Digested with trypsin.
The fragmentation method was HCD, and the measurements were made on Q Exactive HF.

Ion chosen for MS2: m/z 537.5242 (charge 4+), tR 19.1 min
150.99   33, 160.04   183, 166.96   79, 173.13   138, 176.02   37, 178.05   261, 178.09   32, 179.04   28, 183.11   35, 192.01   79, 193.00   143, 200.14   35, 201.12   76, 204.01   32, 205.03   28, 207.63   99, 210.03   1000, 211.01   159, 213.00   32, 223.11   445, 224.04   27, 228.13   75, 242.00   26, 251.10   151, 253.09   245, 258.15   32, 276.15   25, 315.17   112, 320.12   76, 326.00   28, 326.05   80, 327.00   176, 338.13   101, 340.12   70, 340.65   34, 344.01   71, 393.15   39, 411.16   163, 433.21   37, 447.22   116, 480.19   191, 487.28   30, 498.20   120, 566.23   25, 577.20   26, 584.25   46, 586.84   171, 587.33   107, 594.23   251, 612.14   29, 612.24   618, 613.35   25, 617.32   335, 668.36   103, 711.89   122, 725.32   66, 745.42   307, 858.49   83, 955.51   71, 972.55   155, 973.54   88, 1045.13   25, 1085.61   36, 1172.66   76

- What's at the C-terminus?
  That is lysine (K).

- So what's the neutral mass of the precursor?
  The expression (m/z − 1.00728) × 4 evaluates to 2146.068 Da.

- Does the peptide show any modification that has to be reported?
  No, none to report.

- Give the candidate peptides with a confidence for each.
  1) HDSASNISYSLNIKGLGNEK, 99%

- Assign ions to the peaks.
  internal IS-CO 173.13, internal IS-H2O 183.11, internal NI-CO 200.14, internal IS 201.12, internal SY-CO 223.11, internal NI 228.13, internal SY 251.10, b2+ 253.09, y2-H2O+ 258.15, y2+ 276.15, internal SNI 315.17, internal SYS-H2O 320.12, internal SYS 338.13, b3+ 340.12, b4-H2O+ 393.15, b4+ 411.16, y4+ 447.22, b5-H2O+ 480.19, b5+ 498.20, y11++ 586.84, b6-H2O+ 594.23, b6+ 612.24, y6+ 617.32, y12++ 668.36, y13++ 711.89, b7+ 725.32, y7+ 745.42, y8+ 858.49, y9-NH3+ 955.51, y9+ 972.55, y11+ 1172.66

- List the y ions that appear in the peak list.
  y2, y4, y6, y7, y8, y9, y11, y12 and y13.

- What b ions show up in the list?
  b2, b3, b4, b5, b6 and b7.